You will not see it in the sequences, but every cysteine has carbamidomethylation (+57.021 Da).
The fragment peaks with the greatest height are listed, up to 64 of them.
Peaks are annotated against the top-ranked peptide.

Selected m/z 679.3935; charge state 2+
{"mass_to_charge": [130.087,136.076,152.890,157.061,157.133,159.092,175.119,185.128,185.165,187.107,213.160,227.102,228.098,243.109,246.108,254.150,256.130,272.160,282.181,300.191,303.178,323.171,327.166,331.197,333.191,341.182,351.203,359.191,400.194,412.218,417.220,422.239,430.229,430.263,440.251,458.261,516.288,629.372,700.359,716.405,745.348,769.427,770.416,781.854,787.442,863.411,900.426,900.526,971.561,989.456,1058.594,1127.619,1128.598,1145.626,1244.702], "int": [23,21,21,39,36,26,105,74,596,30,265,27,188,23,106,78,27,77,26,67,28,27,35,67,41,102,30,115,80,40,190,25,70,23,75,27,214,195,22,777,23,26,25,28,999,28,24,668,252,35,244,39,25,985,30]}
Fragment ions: 157.133 is internal AL-CO; 175.119 is y(1); 185.128 is internal AL; 185.165 is a(2); 187.107 is internal VS; 213.160 is b(2); 228.098 is internal SSA-H2O; 243.109 is internal NQ; 246.108 is internal SSA; 254.150 is internal SAL-H2O; 272.160 is internal SAL; 282.181 is b(3)-H2O; 300.191 is b(3); 303.178 is y(2); 359.191 is internal SSAL; 400.194 is y(3)-NH3; 417.220 is y(3); 430.263 is a(5); 440.251 is b(5)-H2O; 458.261 is b(5); 516.288 is y(4); 629.372 is y(5); 716.405 is y(6); 769.427 is y(7)-H2O; 770.416 is y(7)-NH3; 787.442 is y(7); 900.526 is y(8); 971.561 is y(9); 1058.594 is y(10); 1127.619 is y(11)-H2O; 1128.598 is y(11)-NH3; 1145.626 is y(11); 1244.702 is y(12)
Sequence: LVSSALASLVNQR
Conf.: firm
Could also be: nothing close
Elemental formula: C58H104N18O19 | Error: -0.0 ppm | Explained intensity: 90% | Backbone bonds with an ion: 12 of 12 | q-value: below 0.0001 | Precursor neutral mass: 1356.772 Da | Order not shown by the fragments: none

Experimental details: Source organism: Cajanus cajan. enzyme=trypsin. Spectra from Q Exactive HF.